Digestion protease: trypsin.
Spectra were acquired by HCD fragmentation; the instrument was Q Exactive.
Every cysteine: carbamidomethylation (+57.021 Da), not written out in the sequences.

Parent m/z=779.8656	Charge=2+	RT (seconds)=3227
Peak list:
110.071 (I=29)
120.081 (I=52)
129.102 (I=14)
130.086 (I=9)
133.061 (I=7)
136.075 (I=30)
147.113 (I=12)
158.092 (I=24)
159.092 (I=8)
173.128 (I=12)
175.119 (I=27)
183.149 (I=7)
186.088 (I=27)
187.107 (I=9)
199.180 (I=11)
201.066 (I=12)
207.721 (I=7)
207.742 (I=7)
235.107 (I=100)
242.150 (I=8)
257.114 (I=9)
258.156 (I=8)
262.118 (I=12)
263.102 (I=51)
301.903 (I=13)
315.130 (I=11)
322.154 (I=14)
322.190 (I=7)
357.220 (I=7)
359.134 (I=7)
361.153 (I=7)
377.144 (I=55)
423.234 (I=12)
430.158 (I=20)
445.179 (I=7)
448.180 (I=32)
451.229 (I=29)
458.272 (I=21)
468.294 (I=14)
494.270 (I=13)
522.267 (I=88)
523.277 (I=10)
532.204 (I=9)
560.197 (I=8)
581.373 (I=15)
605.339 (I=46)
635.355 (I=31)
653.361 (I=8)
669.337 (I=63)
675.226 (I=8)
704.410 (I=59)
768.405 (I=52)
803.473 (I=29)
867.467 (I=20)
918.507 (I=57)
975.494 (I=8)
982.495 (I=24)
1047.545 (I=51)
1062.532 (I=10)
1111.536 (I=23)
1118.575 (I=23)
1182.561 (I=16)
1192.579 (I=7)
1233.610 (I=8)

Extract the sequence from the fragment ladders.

The precursor appears at m/z 779.8656 with charge 2+; its neutral mass is 1557.717 Da.

y ions: C-terminus first, starting mass water plus a proton (19.018):
y1 175.119: +156.101 = R
y2 322.154: +147.035 = M(+15.99)
y4 522.267: +200.113 = a gap (could be L/I + S, or T + V, in either order)
y5 669.337: +147.070 = F
y6 768.405: +99.068 = V
y7 867.467: +99.062 = V
y8 982.495: +115.028 = D
y9 1111.536: +129.041 = E
y10 1182.561: +71.025 = A
Gap from the last y ion to MH+: 376.16 = a gap of unknown composition

Beginning at a proton (1.007), read the b ions from the N-terminus:
b2 263.102: +262.095 = a gap (could be D + F, or M + M, in either order)
b3 377.144: +114.042 = N
b4 448.180: +71.036 = A

The steps fix [262.095 Da]NAEDVVF[200.113 Da]M(+15.99)R, where a mass stands for residues that they leave open.

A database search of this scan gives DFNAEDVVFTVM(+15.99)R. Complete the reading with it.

DF accounts for the 262.095 gap (calc. 262.095).
TV accounts for the 200.113 gap (calc. 200.116).
Peptide mass: 1557.713 Da (calculated).

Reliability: almost certain
Peak identities: {"F immonium": 120.08, "y1-NH3+": 158.09, "y1+": 175.12, "internal NA": 186.09, "a2+": 235.11, "y2-CH4SO+": 258.16, "internal FN": 262.12, "b2+": 263.10, "internal NAE": 315.13, "y2+": 322.15, "y3-CH4SO+": 357.22, "b3-H2O+": 359.13, "b3+": 377.14, "b4+": 448.18, "y4-CH4SO+": 458.27, "y4+": 522.27, "b5-NH3+": 560.20, "y5-CH4SO+": 605.34, "y5+": 669.34, "b6-NH3+": 675.23, "y6-CH4SO+": 704.41, "y6+": 768.41, "y7-CH4SO+": 803.47, "y7+": 867.47, "y8+": 982.50, "y9-CH4SO+": 1047.55, "y9+": 1111.54, "y10-CH4SO+": 1118.58, "y10+": 1182.56}